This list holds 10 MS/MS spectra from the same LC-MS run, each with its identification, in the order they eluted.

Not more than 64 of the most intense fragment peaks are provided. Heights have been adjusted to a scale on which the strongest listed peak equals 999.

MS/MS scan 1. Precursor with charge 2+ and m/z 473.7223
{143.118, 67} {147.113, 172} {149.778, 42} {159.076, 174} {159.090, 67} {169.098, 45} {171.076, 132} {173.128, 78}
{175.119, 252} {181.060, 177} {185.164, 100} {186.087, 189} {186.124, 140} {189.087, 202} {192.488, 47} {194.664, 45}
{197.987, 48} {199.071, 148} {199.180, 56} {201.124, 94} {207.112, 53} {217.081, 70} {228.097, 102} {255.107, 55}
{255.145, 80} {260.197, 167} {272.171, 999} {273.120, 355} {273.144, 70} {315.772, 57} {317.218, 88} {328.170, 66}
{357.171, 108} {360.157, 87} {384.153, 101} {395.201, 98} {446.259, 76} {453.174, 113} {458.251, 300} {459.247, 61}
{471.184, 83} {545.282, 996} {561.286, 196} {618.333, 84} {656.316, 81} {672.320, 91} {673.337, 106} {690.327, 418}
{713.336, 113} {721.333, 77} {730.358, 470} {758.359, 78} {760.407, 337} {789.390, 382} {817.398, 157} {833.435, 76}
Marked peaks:
175.119	y1 +R
272.171	y2 +P
458.251	y3 +W
545.282	y4 +S
273.144	y4++
673.337	y5 +Q
730.358	y6 +G
817.398	y7 +S
217.081	b2 +ES
255.145	y2-NH3
656.316	y5-NH3
328.170	y5-H2O++
713.336	y6-NH3
357.171	y6-NH3++
199.071	b2-H2O
384.153	b4-H2O
471.184	b5-H2O
189.087	a2
186.087	int(GQ)
255.107	int(SGQ-H2O)
273.120	int(SGQ)
159.090	immonium W
Candidates, best first:
1. ESGQSWPR, probability 99%
Elemental formula: C40H59N13O14 | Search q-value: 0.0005 | Termini: one end was not made by the enzyme

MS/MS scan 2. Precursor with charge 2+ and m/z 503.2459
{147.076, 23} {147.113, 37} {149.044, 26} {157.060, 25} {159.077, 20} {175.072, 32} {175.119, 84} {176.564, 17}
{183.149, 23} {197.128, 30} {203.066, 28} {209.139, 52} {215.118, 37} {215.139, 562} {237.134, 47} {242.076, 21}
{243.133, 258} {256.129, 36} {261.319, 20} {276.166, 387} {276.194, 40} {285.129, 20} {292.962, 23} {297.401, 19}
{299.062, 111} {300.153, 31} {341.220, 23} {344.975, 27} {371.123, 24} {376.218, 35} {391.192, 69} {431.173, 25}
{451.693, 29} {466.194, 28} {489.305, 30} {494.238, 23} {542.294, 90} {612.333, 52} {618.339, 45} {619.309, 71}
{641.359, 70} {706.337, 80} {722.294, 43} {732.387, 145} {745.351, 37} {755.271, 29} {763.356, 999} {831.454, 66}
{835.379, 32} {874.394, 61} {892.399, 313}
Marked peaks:
175.119	y1 +R
276.166	y2 +T
391.192	y3 +D
619.309	y5 +DI
706.337	y6 +S
763.356	y7 +G
892.399	y8 +E
243.133	b2 +LE
300.153	b3 +G
745.351	y7-H2O
874.394	y8-H2O
215.139	a2
494.238	p-H2O++
175.072	int(SD-CO)
203.066	int(SD)
431.173	int(SDID)
Candidates, best first:
1. LEGSDIDTR, probability 99%
Elemental formula: C40H68N12O18 | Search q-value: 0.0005 | Termini: one end was not made by the enzyme

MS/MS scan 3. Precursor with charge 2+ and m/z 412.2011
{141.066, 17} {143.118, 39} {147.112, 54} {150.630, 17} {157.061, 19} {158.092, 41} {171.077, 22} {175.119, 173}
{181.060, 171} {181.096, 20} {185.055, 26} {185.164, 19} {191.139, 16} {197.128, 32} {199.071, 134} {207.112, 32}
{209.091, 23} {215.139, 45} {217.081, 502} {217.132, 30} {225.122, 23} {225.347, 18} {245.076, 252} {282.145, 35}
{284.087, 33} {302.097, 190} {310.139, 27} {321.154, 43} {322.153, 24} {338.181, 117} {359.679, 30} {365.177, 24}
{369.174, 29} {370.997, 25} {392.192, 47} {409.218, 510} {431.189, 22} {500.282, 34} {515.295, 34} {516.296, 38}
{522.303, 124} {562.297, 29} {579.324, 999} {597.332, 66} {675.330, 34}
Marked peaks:
175.119	y1 +R
338.181	y2 +Y
409.218	y3 +A
522.303	y4 +I
579.324	y5 +G
245.076	b2 +DE
302.097	b3 +G
158.092	y1-NH3
321.154	y2-NH3
392.192	y3-NH3
562.297	y5-NH3
284.087	b3-H2O
217.081	a2
Candidates, best first:
1. DEGIAYR, probability 99%
Elemental formula: C35H54N10O13 | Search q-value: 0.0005 | Termini: one end was not made by the enzyme

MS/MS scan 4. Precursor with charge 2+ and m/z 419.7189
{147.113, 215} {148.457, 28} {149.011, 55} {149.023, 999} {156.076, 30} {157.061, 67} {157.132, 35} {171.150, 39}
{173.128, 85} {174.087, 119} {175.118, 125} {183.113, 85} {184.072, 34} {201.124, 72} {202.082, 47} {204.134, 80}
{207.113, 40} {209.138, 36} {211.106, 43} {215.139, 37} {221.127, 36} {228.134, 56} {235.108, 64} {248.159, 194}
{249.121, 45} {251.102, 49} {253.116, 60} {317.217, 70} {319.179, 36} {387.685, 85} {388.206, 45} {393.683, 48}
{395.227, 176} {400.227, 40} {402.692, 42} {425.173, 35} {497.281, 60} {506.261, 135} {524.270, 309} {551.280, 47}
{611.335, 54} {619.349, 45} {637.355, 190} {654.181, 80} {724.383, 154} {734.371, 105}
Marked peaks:
147.113	y1 +K
248.159	y2 +T
395.227	y3 +F
524.270	y4 +E
637.355	y5 +L
319.179	y5++
724.383	y6 +S
202.082	b2 +NS
506.261	y4-H2O
619.349	y5-H2O
184.072	b2-H2O
174.087	a2
Candidates, best first:
1. NSLEFTK, probability 99%
Elemental formula: C37H59N9O13 | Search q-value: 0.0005 | Termini: one end was not made by the enzyme

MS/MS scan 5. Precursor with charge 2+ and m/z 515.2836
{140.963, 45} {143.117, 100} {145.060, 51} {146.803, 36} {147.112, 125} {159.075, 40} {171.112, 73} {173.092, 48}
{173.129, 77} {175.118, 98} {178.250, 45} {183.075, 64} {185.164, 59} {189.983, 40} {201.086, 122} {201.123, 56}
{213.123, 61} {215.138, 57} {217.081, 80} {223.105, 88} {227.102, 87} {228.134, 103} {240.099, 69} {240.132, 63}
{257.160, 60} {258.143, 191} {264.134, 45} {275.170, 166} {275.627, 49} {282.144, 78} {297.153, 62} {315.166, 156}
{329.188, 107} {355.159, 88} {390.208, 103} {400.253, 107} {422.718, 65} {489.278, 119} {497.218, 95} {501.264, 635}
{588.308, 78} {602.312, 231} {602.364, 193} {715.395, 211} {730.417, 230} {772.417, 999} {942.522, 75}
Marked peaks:
147.112	y1 +K
275.170	y2 +Q
501.264	y4 +PE
602.312	y5 +T
715.395	y6 +L
772.417	y7 +G
942.522	y9 +GL
145.060	b2 +SG
258.143	b3 +L
315.166	b4 +G
257.160	y2-H2O
240.132	b3-H2O
297.153	b4-H2O
143.117	int(GL-CO)
171.112	int(GL)
215.138	int(LT)
227.102	int(PE)
228.134	int(GLG)
355.159	int(PEQ)
Candidates, best first:
1. SGLGLTPEQK, probability 99%
Elemental formula: C44H76N12O16 | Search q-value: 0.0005 | Termini: one end was not made by the enzyme

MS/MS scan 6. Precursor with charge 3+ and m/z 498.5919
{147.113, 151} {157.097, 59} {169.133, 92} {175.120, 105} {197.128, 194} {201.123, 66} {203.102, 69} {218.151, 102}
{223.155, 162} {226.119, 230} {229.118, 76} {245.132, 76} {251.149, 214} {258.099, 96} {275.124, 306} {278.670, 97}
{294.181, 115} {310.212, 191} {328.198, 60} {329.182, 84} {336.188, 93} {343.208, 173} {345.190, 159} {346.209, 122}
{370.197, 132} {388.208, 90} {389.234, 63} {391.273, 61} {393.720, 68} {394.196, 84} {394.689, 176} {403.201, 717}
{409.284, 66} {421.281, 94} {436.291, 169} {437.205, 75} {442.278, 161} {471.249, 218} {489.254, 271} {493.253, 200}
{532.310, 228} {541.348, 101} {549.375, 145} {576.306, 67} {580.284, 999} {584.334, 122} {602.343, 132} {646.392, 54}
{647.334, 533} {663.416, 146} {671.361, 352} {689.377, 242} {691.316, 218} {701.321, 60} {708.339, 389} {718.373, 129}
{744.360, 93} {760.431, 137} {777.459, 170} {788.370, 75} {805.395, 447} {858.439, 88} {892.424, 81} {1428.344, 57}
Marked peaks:
175.120	y1 +R
493.253	y4 +GNF
580.284	y5 +S
708.339	y6 +Q
805.395	y7 +P
403.201	y7++
892.424	y8 +S
275.124	b2 +HH
388.208	b3 +L
489.254	b4 +T
245.132	b4++
602.343	b5 +I
689.377	b6 +S
345.190	b6++
393.720	b7++ +P
691.316	y6-NH3
788.370	y7-NH3
394.196	y7-H2O++
394.689	y7-NH3++
370.197	b3-H2O
471.249	b4-H2O
584.334	b5-H2O
671.361	b6-H2O
336.188	b6-H2O++
201.123	int(IS)
223.155	int(HL-CO)
226.119	int(PQ)
251.149	int(HL)
Candidates, best first:
1. HHLTISPQSGNFR, probability 99%
Elemental formula: C65H100N22O19 | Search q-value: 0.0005 | Termini: one end was not made by the enzyme

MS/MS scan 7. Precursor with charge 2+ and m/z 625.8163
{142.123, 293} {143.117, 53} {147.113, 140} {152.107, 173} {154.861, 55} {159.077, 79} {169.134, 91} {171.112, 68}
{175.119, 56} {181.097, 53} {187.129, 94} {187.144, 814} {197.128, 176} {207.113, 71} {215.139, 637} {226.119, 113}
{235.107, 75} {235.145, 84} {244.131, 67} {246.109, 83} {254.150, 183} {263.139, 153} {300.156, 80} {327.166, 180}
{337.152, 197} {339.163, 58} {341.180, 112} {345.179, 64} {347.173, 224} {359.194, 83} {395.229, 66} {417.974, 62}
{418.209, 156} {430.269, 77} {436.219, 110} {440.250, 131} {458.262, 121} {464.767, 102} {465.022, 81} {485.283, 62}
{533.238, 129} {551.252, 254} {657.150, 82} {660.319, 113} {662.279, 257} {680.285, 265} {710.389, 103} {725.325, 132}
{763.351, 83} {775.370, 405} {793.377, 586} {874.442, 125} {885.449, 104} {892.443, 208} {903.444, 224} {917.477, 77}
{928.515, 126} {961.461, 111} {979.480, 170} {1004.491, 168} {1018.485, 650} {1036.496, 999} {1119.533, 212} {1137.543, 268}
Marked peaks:
147.113	y1 +K
436.219	y3 +AW(diox)
551.252	y4 +D
680.285	y5 +E
793.377	y6 +L
892.443	y7 +V
979.480	y8 +S
1036.496	y9 +G
1137.543	y10 +T
215.139	b2 +LT
359.194	b4 +GS
458.262	b5 +V
347.173	y2-H2O
418.209	y3-H2O
533.238	y4-H2O
662.279	y5-H2O
775.370	y6-H2O
961.461	y8-H2O
1018.485	y9-H2O
1119.533	y10-H2O
197.128	b2-H2O
254.150	b3-H2O
341.180	b4-H2O
440.250	b5-H2O
187.144	a2
430.269	a5
159.077	int(TG)
226.119	int(GSV-H2O)
244.131	int(GSV)
246.109	int(TGS)
345.179	int(TGSV)
Candidates, best first:
1. LTGSVLEDAW(diox)K, probability 90%
Elemental formula: C55H87N13O20 | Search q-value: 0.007

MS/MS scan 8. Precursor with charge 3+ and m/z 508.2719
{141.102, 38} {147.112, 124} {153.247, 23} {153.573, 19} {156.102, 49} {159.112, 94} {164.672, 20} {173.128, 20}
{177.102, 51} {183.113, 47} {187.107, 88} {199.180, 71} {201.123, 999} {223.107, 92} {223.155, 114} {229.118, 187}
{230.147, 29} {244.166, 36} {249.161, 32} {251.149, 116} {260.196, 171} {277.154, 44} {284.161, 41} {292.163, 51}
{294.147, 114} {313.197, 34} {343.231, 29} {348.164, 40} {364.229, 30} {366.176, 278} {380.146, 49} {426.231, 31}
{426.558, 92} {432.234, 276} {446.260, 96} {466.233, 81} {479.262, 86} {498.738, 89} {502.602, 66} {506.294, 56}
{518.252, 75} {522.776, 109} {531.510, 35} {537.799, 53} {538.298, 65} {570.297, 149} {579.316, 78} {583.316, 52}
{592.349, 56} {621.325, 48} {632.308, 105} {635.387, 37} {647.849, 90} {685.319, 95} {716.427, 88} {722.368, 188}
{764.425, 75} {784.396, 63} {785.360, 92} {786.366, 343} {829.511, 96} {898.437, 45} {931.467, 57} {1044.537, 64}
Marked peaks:
147.112	y1 +K
260.196	y2 +I
446.260	y4 +GE
583.316	y5 +H
292.163	y5++
784.396	y7 +SN
931.467	y8 +F
466.233	y8++
1044.537	y9 +L
522.776	y9++
579.316	y10++ +I
647.849	y11++ +H
432.234	y11+++
229.118	b2 +DL
366.176	b3 +H
479.262	b4 +I
592.349	b5 +L
632.308	b11++
348.164	b3-H2O
201.123	a2
502.602	p-NH3+++
223.155	int(LH-CO)
251.149	int(LH)
Candidates, best first:
1. DLHILFSNHGEIK, probability 99%
Elemental formula: C69H107N19O20 | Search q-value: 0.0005 | Termini: one end was not made by the enzyme

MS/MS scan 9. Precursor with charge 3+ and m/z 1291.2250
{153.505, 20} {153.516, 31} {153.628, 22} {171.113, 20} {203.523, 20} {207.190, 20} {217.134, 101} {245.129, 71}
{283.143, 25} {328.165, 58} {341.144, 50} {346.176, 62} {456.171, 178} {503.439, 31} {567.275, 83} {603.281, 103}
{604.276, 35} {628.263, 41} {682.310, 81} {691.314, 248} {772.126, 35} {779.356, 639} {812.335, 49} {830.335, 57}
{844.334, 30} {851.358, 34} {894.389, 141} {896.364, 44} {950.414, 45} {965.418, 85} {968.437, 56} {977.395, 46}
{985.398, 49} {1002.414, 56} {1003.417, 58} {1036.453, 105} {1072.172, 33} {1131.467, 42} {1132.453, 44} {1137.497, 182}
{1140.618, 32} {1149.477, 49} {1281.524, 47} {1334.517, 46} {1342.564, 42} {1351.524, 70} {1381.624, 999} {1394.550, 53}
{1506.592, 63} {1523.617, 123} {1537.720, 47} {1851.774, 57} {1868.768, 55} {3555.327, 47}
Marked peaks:
567.275	y4
682.310	y5 +D
779.356	y6 +P
894.389	y7 +D
965.418	y8 +A
1036.453	y9 +A
1137.497	y10 +T
1381.624	y12 +PF
691.314	y12++
1537.720	y14 +GV
628.263	b6
1002.414	b9 +PNY
1149.477	b10 +F
1394.550	b12 +MN
1523.617	b13 +E
1868.768	b16 +PTF
985.398	b9-NH3
1131.467	b10-H2O
1132.453	b10-NH3
1506.592	b13-NH3
1851.774	b16-NH3
217.134	int(PF-CO)
245.129	int(PF)
328.165	int(PTF-H2O)
341.144	int(PEN)
346.176	int(PTF)
456.171	int(PEND)
1003.417	b9 isotope
Candidates, best first:
1. ATPENDPNYFMNEPTFYTSDGVPFTAADPDYQEK, probability 90%
Elemental formula: C173H239N39O61S | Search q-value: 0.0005 | Termini: one end was not made by the enzyme

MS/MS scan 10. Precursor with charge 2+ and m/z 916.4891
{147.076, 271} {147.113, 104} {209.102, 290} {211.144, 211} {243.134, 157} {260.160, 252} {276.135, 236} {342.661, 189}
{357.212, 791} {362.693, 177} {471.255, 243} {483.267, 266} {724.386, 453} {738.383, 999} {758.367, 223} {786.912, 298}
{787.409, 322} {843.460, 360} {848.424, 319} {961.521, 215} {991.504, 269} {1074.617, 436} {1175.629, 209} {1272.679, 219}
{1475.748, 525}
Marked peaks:
147.076	y1 +Q
260.160	y2 +L
357.212	y3 +P
471.255	y4 +N
758.367	y7 +TGE
209.102	b2 +HA
961.521	b8
1074.617	b9 +L
1475.748	b13
738.383	b13++
786.912	b14++ +P
843.460	b15++ +L
243.134	y2-NH3
211.144	int(PL)
787.409	b14++ isotope
Candidates, best first:
1. HAFEIIHLLTGENPLQ, probability 90%
Elemental formula: C84H130N22O24 | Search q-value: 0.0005 | Termini: one end was not made by the enzyme

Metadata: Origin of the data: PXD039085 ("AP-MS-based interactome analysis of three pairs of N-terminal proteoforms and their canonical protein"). The material is from Homo sapiens. HEK293T cells transfected with bait-FLAG, lysed in NP-40 buffer, anti-FLAG pull-down on Protein G beads, on-bead trypsin digestion; nanoLC C18 (HSS T3) on Q Exactive HF, data-dependent top-12 acquisition. Experimental condition: strain: HEK293T; material: cells (anti-FLAG pull-down from lysate); treatment: bait PAIP1-FLAG canonical (full-length). Enzyme used for proteolysis: trypsin. Peptides were fragmented with HCD and the spectra were recorded on Q Exactive HF.